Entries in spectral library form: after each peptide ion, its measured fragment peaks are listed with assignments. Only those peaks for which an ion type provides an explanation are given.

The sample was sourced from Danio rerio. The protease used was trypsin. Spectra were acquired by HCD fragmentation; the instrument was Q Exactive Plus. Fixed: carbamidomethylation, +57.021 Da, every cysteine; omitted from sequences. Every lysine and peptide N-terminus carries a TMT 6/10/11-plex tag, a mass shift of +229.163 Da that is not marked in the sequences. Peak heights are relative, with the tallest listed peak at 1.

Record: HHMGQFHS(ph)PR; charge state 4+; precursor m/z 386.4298
  101.071 ; intensité 0.04 = Q immonium
  104.053 ; intensité 0.07 = M immonium
  110.071 ; intensité 1.00 = H immonium
  112.087 ; intensité 0.05 = R-NH3 immonium
  120.080 ; intensité 0.20 = F immonium
  175.118 ; intensité 0.17 = y(1)
  230.169 ; intensité 0.26 = intact tag
  252.646 ; intensité 0.13 = b(2)++
  272.170 ; intensité 0.27 = y(2)
  339.233 ; intensité 0.07 = a(1)
  341.192 ; intensité 0.05 = y(3)-H3PO4
  346.677 ; intensité 0.07 = b(4)++
  367.228 ; intensité 0.32 = b(1)
  405.702 ; intensité 0.06 = y(7)-H3PO4++
  410.706 ; intensité 0.06 = b(5)++
  478.250 ; intensité 0.09 = y(4)-H3PO4
  504.284 ; intensité 0.11 = b(2)
  625.319 ; intensité 0.05 = y(5)-H3PO4
  810.392 ; intensité 0.04 = y(7)-H3PO4
Confidence: 99%

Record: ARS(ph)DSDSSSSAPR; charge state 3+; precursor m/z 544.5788
  112.087 ; intensité 0.16 = R-NH3 immonium
  158.092 ; intensité 0.10 = y(1)-NH3
  175.118 ; intensité 0.73 = y(1)
  229.156 ; intensité 0.13 = b(2)++
  230.169 ; intensité 0.18 = intact tag
  255.144 ; intensité 0.20 = y(2)-NH3
  263.667 ; intensité 0.10 = b(3)-H3PO4++
  312.655 ; intensité 0.07 = b(3)++
  321.180 ; intensité 0.26 = b(4)-H3PO4++
  370.169 ; intensité 0.18 = b(4)++
  404.678 ; intensité 0.06 = b(5)-H2O++
  422.208 ; intensité 0.15 = b(6)-H3PO4++
  430.239 ; intensité 0.09 = y(4)
  462.192 ; intensité 0.10 = b(6)-H2O++
  471.197 ; intensité 0.17 = b(6)++
  500.243 ; intensité 0.07 = y(5)-NH3
  511.916 ; intensité 1.00 = parent-H3PO4+++
  517.269 ; intensité 0.15 = y(5)
  538.571 ; intensité 0.21 = parent-H2O+++
  596.274 ; intensité 0.06 = b(10)-H3PO4++
  604.301 ; intensité 0.15 = y(6)
  691.331 ; intensité 0.30 = y(7)
  806.355 ; intensité 0.08 = y(8)
  893.389 ; intensité 0.22 = y(9)
  1008.414 ; intensité 0.06 = y(10)
Confidence: 99%